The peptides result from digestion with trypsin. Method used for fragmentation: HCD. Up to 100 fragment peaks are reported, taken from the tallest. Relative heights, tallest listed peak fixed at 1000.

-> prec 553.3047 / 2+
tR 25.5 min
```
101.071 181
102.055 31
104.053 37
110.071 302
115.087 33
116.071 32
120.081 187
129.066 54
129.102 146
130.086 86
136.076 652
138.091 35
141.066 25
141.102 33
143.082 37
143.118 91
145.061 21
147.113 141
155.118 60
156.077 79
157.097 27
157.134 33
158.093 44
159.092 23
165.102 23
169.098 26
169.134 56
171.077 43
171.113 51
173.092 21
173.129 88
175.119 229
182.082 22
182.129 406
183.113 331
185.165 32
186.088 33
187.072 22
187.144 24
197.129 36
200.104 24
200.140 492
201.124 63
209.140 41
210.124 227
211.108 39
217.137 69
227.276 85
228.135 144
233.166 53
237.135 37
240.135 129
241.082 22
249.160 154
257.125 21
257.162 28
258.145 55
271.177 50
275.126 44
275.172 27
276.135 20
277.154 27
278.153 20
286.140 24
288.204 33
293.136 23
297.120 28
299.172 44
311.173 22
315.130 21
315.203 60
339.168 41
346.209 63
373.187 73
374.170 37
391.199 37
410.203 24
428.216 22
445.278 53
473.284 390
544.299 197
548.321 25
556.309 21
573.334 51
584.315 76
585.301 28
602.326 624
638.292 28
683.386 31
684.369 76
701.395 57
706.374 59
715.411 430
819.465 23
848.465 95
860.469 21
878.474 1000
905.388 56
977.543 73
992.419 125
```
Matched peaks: 175.119 -> y1 +R, 288.204 -> y2 +L, 473.284 -> y4 +GQ, 602.326 -> y5 +E, 715.411 -> y6 +I, 878.474 -> y7 +Y, 977.543 -> y8 +V, 228.135 -> b2 +QV, 391.199 -> b3 +Y, 158.093 -> y1-NH3, 271.177 -> y2-NH3, 584.315 -> y5-H2O, 585.301 -> y5-NH3, 860.469 -> y7-H2O, 210.124 -> b2-H2O, 211.108 -> b2-NH3, 373.187 -> b3-H2O, 374.170 -> b3-NH3, 101.071 -> a1, 200.140 -> a2, 544.299 -> precursor-H2O^2+, 186.088 -> GQ internal, 187.072 -> EG internal, 249.160 -> YI-CO internal, 277.154 -> YI internal, 297.120 -> EGQ-H2O internal, 299.172 -> GQL internal, 315.130 -> EGQ internal, 428.216 -> IEGQ internal, 102.055 -> imm(E), 136.076 -> imm(Y)
What it could be:
#1 QVYIEGQLR (confidence 0.99)
Mass error: +1.9 ppm | Explained intensity: 56%